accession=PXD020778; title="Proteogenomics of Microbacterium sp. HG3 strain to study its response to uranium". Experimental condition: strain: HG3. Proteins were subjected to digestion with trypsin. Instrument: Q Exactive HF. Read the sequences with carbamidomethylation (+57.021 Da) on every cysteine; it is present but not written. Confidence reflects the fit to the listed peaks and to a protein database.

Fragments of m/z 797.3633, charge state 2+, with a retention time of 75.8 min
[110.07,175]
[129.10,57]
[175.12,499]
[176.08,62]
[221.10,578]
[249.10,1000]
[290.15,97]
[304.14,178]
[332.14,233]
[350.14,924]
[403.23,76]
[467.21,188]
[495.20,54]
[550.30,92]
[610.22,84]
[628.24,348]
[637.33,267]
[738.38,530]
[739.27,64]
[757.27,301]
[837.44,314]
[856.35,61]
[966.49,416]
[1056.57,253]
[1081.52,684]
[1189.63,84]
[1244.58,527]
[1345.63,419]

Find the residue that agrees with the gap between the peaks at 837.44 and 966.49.
The gap equals 129.05 and corresponds to glutamate (E), which has a residue mass of 129.04.

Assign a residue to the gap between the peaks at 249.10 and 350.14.
Difference 101.04, in line with threonine (T) (residue mass 101.05).

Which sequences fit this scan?
(-17.03)-QHTYDEVTSFIDR (confident)

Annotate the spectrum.
Imm-H (110.07), y1 (175.12), a2 (221.10), b2 (249.10), y2 (290.15), b3-H2O (332.14), b3 (350.14), y3 (403.23), b4-H2O (495.20), y4 (550.30), b5-H2O (610.22), b5 (628.24), y5 (637.33), y6 (738.38), b6-H2O (739.27), y7 (837.44), b7 (856.35), y8 (966.49), y9 (1081.52), y10 (1244.58), y11 (1345.63)

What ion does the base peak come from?
The ion b2 accounts for m/z 249.10: the first 2 residues (QH), charge 1+.

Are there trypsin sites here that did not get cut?
Missed cleavages: none.

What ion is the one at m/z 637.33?
The peak at m/z 637.33 belongs to y5, i.e. the last 5 residues (SFIDR), charge 1+.

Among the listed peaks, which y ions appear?
y1, y2, y3, y4, y5, y6, y7, y8, y9, y10 and y11.